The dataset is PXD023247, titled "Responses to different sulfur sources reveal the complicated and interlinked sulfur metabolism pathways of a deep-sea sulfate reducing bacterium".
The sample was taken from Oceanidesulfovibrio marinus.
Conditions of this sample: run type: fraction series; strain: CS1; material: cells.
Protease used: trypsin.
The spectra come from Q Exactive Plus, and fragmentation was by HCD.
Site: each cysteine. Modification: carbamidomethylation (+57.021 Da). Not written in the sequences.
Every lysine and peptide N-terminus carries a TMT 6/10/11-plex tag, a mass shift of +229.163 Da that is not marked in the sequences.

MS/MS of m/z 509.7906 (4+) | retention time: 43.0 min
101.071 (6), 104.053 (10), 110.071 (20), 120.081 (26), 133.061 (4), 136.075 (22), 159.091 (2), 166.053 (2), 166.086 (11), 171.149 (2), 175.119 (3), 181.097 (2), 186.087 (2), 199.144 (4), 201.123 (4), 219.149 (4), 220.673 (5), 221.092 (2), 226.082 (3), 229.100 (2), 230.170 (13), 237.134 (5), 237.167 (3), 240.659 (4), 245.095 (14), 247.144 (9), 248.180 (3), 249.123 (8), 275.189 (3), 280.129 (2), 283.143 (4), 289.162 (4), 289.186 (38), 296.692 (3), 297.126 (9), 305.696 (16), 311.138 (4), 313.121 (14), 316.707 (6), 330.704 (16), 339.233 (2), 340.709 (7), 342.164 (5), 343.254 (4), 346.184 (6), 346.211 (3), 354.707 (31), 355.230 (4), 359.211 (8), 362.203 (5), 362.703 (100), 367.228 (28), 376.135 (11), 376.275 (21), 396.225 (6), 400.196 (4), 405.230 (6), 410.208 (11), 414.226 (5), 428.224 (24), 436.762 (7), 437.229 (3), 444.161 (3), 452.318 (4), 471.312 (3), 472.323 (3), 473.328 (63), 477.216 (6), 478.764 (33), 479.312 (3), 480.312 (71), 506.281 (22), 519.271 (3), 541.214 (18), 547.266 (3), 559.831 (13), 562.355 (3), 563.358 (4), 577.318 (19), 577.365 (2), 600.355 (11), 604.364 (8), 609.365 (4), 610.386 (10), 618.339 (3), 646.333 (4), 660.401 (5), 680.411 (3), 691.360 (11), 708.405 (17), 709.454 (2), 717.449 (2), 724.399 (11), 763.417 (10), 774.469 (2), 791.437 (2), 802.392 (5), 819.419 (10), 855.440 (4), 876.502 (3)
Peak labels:
101.071,immonium Q
110.071,immonium H
120.081,immonium F
136.075,immonium Y
230.170,tag ion
237.167,y2++
305.696,y3++
346.211,int. VVF
355.230,y4++
359.211,b1
376.275,y1
400.196,int. YVH
410.208,int. VFY
436.762,y5++
473.328,y2
506.281,b2
547.266,int. FYVH
559.831,y7++
577.318,b3
609.365,y8++
610.386,y3
691.360,b4
709.454,y4
802.392,b5-NH3
819.419,b5
Peptide: EFANQVVFYVHPK (0.99)
Elemental formula: C92[13C]8H148N20[15N]2O23
Matched intensity: 32%
From protein: Large ribosomal subunit protein uL23 (rplW, A0A6P1ZCS1)
Organism: Oceanidesulfovibrio marinus
Observed mass: 2035.133 Da
Order taken from the database: V7-F8